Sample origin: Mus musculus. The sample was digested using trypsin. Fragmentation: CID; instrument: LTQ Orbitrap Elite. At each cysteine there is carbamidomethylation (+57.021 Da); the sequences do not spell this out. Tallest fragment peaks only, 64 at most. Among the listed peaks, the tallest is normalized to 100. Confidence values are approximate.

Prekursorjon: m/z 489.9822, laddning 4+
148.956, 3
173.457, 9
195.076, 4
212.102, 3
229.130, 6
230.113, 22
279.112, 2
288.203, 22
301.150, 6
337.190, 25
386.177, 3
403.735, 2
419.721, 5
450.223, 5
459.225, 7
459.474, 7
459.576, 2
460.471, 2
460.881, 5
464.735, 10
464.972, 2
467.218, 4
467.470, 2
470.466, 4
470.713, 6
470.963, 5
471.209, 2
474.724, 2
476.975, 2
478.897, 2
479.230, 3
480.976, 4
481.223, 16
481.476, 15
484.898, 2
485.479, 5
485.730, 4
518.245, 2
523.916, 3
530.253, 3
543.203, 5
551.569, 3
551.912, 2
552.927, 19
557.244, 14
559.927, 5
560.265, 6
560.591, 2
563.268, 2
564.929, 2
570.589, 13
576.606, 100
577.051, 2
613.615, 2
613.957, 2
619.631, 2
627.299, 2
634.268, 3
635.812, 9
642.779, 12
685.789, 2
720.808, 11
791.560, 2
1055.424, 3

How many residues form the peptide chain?
It contains 17 residues.

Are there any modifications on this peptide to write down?
Yes: deamidation on N12.

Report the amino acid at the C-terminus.
The residue is arginine (R).

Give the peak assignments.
{"y2": 288.203, "y5^2": 337.190, "y7^2": 459.225, "y9^2": 563.268, "y10^2": 627.299, "y13^3": 523.916, "y14^3": 552.927, "y15^3": 576.606, "b2": 230.113, "b3": 301.150, "b12^2": 642.779, "b15^3": 557.244, "y7-18^2": 450.223, "b2-18": 212.102, "b12-17^2": 634.268, "parent-18^4": 485.479, "parent-17^4": 485.730, "int. N(deam)NR": 386.177}

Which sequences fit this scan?
TQASQSTQAHEN(deam)NRDIR [95%]

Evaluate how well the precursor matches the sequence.
The theoretical value, m/z 489.9834, yields a relative error of -2.5 ppm.

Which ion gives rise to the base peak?
It is y15^3 at m/z 576.606: the last 15 residues (ASQSTQAHENNRDIR), charge 3+.